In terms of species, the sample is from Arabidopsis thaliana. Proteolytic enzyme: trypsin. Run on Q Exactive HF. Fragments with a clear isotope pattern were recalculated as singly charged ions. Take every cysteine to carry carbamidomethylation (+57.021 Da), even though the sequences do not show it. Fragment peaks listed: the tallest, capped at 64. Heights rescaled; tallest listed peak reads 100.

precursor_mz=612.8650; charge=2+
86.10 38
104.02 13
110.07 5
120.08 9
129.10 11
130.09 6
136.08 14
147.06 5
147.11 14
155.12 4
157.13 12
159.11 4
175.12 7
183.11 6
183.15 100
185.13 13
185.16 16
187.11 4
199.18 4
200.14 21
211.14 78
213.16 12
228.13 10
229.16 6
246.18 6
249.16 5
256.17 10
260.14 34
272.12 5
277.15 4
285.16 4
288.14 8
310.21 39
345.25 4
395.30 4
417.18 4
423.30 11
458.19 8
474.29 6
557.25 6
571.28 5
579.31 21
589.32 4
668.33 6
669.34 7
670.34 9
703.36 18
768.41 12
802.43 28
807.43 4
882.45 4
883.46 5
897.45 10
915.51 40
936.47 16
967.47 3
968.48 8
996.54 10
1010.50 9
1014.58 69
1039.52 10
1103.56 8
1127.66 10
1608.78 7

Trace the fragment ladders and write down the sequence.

Charge 2+ and m/z 612.8650 put the neutral mass of the precursor at 1223.715 Da.

With water plus a proton (19.018) as the starting point, the y ladder from the C-terminus reads:
y1 147.11: +128.09 = K
y2 246.18: +99.07 = V
y3 345.25: +99.07 = V
y4 474.29: +129.04 = E
y5 589.32: +115.03 = D
y6 703.36: +114.04 = N
y7 802.43: +99.07 = V
y8 915.51: +113.08 = L/I
y9 1014.58: +99.07 = V
y10 1127.66: +113.08 = L/I
Spacing between the final y ion and MH+: 97.06 = P

b-ion ladder, read starting at the N-terminus, from a single proton (1.007):
b2 211.14: +210.13 = a gap, perhaps L/I + P
b3 310.21: +99.07 = V
b4 423.30: +113.09 = L/I

The spectrum is assigned to PIVLVNDEVVK, calculated mass 1223.713 Da. Telling L from I takes more than these masses.

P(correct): 0.99
Peak identities: imm(L/I) at 86.10 | y1-H2O at 129.10 | y1-NH3 at 130.09 | y1 at 147.11 | a2 at 183.15 | internal-IV-CO at 185.16 | b2 at 211.14 | internal-IV at 213.16 | y2-NH3 at 229.16 | y2 at 246.18 | b3 at 310.21 | y3 at 345.25 | a4 at 395.30 | b4 at 423.30 | internal-VNDE at 458.19 | y4 at 474.29 | y5 at 589.32 | y6 at 703.36 | y7 at 802.43 | y8 at 915.51 | y9 at 1014.58 | y10 at 1127.66